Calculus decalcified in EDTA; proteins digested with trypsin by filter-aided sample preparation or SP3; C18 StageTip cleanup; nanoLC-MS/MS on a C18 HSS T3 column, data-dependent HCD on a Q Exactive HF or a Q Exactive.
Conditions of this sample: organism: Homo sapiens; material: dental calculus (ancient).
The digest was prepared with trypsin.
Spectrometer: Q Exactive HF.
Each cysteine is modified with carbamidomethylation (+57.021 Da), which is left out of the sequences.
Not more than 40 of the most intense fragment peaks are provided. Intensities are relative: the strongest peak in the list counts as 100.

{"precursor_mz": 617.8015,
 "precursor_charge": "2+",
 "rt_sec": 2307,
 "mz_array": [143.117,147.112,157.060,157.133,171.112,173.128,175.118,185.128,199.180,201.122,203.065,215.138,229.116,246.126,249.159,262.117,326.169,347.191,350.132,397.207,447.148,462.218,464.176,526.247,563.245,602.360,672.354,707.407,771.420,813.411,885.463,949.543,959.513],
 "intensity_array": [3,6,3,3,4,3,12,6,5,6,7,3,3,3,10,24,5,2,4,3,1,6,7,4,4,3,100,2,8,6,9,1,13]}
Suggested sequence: SDFNVPLDAEK (very strong, 99%)
PTMs: none | Calculated monoisotopic mass: 1233.5877 Da | Error: +0.6 ppm | Share of listed intensity explained: 71% | Bond coverage: 7 of 10 | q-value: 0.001 | Observed mass: 1233.588 Da | Stretches of unproven order: S1-D2, P6-L7, A9-E10
Fragment ions: y1 147.11, int(LD-CO) 201.12, b2 203.07, int(LD) 229.12, int(FN) 262.12, int(PLD) 326.17, y3 347.19, b3 350.13, int(PLDA) 397.21, b4-NH3 447.15, y4 462.22, b4 464.18, int(PLDAE) 526.25, b5 563.25, y6 672.35, y7 771.42, y8 885.46